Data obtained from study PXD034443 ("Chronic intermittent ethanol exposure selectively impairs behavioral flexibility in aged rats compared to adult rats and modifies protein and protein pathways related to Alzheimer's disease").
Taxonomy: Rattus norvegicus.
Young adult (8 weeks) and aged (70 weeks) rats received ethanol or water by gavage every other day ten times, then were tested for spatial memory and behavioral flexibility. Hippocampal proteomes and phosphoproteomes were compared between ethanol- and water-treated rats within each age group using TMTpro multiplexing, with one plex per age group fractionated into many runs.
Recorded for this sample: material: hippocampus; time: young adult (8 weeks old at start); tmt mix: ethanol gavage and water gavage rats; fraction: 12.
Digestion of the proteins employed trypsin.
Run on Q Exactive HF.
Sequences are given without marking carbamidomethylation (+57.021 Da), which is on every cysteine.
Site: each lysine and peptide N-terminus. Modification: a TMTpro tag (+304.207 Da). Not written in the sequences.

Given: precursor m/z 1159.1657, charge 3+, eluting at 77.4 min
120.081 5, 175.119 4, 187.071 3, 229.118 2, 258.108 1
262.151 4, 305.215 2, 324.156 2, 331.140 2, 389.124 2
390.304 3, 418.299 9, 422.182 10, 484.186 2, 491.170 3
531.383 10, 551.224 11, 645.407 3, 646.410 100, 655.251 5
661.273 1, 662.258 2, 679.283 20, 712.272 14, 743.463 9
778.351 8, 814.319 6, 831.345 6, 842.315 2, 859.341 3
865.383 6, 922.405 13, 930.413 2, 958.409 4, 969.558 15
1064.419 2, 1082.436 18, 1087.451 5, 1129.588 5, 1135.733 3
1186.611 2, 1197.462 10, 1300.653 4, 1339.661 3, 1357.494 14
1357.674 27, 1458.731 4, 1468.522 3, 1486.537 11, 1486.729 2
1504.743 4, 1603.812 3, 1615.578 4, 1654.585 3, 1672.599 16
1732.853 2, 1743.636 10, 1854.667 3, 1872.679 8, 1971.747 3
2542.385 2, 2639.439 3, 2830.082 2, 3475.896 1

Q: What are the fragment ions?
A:
120.081 imm. F
175.119 y1
187.071 internal-GE
229.118 internal-LD
258.108 internal-QE
262.151 y2
305.215 whole tag
324.156 internal-PPE
331.140 y5-H2O++
389.124 internal-CGNG
390.304 a1
418.299 b1
422.182 y3
484.186 internal-PPEC
531.383 b2
551.224 y4
646.410 b3
655.251 internal-PPECGN
661.273 y5-H2O
662.258 y5-NH3
679.283 y5
743.463 b4
778.351 y6
865.383 y7
922.405 y8
969.558 b6
1064.419 y9-H2O
1082.436 y9
1129.588 b7
1186.611 b8
1197.462 y10
1300.653 b9
1339.661 b10-H2O
1357.494 y11
1357.674 b10
1468.522 y12-H2O
1486.537 y12
1486.729 b11-H2O
1504.743 b11
1603.812 b12
1615.578 y13
1654.585 y14-H2O
1672.599 y14
1732.853 b13
1743.636 y15
1854.667 y16-H2O
1872.679 y16
1971.747 y17
2830.082 y25

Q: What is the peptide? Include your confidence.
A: LLDPPECGNGFVEAGEECDCGSVQECSR
Reliability: almost certain, 99%

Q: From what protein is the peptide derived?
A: ADAM metallopeptidase domain 11 (Adam11, D4A6U1), residues 406 to 433.

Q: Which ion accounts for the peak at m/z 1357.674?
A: That peak, m/z 1357.674, is b10: the first 10 residues (LLDPPECGNG), charge 1+.

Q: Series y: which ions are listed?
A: y1, y2, y3, y4, y5, y6, y7, y8, y9, y10, y11, y12, y13, y14, y15, y16, y17 and y25.

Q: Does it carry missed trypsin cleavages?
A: Zero missed sites.